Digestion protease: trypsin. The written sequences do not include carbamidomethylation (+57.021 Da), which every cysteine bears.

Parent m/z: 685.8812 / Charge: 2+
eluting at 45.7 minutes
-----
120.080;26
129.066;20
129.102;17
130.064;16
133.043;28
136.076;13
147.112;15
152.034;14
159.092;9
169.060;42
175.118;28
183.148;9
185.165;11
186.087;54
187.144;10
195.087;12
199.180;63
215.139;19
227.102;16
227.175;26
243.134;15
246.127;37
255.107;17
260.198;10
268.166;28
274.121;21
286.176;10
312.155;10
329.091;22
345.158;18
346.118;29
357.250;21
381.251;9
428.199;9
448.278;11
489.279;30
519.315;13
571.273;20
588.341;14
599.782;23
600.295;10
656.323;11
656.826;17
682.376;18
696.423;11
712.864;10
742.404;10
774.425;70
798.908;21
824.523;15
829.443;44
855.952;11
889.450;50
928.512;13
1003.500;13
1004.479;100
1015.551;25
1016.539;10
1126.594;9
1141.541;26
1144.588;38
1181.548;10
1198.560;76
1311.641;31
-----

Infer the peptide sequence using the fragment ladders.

Given a precursor m/z of 685.8812 and a charge of 2+, the neutral mass equals 1369.748 Da.

Reading from the C-terminal end, the y series starts at water plus a proton (19.018):
y1 147.112: +128.094 = K
y2 260.198: +113.086 = L/I
y4 448.278: +188.080 = perhaps G + M, or S + T (order unknown)
y5 519.315: +71.037 = A
y6 682.376: +163.061 = Y
y7 829.443: +147.067 = F
y8 928.512: +99.069 = V
y9 1015.551: +87.039 = S
y10 1144.588: +129.037 = E
Delta mass, final y ion to intact peptide (MH+): 226.17 = maybe L/I + L/I

Partial sequence: (226.17 Da)ESVFYA(188.080 Da)LK. L is written for L/I.

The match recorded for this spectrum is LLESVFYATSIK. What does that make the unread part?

226.17: LL, 226.168 by calculation
188.080: TS, 188.080 by calculation
Whole peptide: calculated 1369.749 Da, measured 1369.748.

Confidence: near certain, 99%
Fragment annotation:
  199.180 a2
  829.443 y7
  1144.588 y10
  227.175 b2
  120.080 F immonium
  1015.551 y9
  682.376 y6
  129.102 y1-H2O
  147.112 y1
  928.512 y8
  519.315 y5
  136.076 Y immonium
  448.278 y4
  260.198 y2
  1126.594 y10-H2O